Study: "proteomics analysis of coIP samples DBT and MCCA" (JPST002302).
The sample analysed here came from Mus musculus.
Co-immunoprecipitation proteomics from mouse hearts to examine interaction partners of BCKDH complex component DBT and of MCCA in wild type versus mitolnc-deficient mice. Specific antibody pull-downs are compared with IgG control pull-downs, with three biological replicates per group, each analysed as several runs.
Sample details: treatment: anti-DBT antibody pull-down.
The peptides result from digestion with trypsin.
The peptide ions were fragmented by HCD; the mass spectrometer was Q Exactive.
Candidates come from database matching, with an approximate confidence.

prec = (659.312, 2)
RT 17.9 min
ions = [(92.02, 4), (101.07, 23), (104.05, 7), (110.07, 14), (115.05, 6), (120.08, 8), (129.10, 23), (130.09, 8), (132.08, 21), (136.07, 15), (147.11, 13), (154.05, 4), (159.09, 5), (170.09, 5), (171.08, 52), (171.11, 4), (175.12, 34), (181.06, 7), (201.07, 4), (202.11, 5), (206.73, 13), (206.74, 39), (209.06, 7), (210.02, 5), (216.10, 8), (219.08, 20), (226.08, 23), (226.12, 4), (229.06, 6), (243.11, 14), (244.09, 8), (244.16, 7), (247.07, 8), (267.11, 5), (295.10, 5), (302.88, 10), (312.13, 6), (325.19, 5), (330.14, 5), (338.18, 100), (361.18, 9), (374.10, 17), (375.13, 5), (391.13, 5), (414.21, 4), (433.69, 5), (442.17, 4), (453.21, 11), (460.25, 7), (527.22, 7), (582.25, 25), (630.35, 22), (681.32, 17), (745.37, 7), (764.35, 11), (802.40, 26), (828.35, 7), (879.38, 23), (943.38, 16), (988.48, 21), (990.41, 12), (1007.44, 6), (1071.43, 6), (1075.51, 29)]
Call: NQSWGDAVVGER (99%)
Modifications: none; Molecular formula: C55H84N18O20; Monoisotopic mass: 1316.6109 Da; Bonds covered: 8 of 11; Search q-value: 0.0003; Taxon: Mus musculus; Observed mass: 1316.609 Da; Order taken from the database: N1-Q2, A7-V8, G10-E11
Interpreted peaks:
- 175.12: y_1
- 1075.51: y_10
- 802.40: y_8
- 226.08: b_2-NH3
- 101.07: Q immonium
- 630.35: y_6
- 988.48: y_9
- 243.11: b_2
- 361.18: y_3
- 244.09: internal GDA
- 745.37: y_7
- 460.25: y_4
- 312.13: b_3-H2O
- 159.09: W immonium
- 330.14: b_3